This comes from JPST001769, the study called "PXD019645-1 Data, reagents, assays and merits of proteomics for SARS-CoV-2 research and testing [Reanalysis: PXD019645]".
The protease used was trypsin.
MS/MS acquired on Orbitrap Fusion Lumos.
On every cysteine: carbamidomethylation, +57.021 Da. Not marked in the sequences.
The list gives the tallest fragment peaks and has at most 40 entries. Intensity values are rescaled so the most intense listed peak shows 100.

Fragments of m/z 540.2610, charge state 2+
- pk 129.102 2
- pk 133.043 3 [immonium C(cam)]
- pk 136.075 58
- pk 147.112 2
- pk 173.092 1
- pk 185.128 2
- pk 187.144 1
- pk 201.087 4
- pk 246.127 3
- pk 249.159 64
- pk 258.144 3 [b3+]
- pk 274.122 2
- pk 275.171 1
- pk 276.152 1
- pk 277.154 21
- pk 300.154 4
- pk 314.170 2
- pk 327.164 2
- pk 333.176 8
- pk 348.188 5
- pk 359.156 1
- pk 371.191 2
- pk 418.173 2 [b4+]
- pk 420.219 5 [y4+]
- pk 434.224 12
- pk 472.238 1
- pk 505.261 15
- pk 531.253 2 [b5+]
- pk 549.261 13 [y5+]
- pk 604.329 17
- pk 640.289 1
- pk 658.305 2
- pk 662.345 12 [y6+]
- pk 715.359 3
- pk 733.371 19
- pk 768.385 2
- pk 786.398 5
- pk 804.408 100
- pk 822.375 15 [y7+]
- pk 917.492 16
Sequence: SGLCIEASSR [90%]
PTMs: only the fixed ones
Elemental formula: C42H74N14O17S
Monoisotopic mass: 1078.5077 Da
Intensity explained: 13%
Cleavages seen: 4 of 9
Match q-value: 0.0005
Precursor neutral mass: 1078.507 Da